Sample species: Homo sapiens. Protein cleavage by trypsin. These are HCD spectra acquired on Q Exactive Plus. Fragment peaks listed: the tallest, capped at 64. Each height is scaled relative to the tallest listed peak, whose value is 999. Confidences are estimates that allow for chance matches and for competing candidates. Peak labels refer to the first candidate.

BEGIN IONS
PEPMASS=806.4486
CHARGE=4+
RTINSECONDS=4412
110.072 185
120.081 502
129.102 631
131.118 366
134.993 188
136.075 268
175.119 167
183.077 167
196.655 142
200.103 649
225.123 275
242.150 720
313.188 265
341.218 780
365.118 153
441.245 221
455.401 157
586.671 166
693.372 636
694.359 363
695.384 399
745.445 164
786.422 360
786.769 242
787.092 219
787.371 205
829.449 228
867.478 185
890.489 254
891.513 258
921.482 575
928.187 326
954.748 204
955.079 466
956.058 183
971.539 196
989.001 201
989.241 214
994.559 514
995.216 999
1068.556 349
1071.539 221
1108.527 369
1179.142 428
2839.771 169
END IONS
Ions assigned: [(341.22, "y3"), (921.48, "y9"), (695.38, "y14^2"), (867.48, "y17^2"), (989.00, "y20^2"), (1179.14, "y24^2"), (786.42, "y24^3"), (890.49, "y27^3"), (928.19, "y28^3"), (994.56, "y30^3"), (242.15, "b2"), (313.19, "b3"), (441.25, "b4"), (745.45, "b15^2"), (129.10, "y1-H2O"), (225.12, "b2-NH3"), (110.07, "immonium H")]
Match: IQAQLALKPGLIGN(deam)ANMVGLANLHAMGIAPPK
Certainty: 0.75
Other possibilities: IQAQLALKPGLIGNAN(deam)MVGLANLHAMGIAPPK (prob. 0.05); something else (prob. 0.20)
Localization is not certain.
Protein match: U4/U6 small nuclear ribonucleoprotein Prp3 (PRPF3, O43395)
Position in protein: 213-244
Observed mass: 3221.765 Da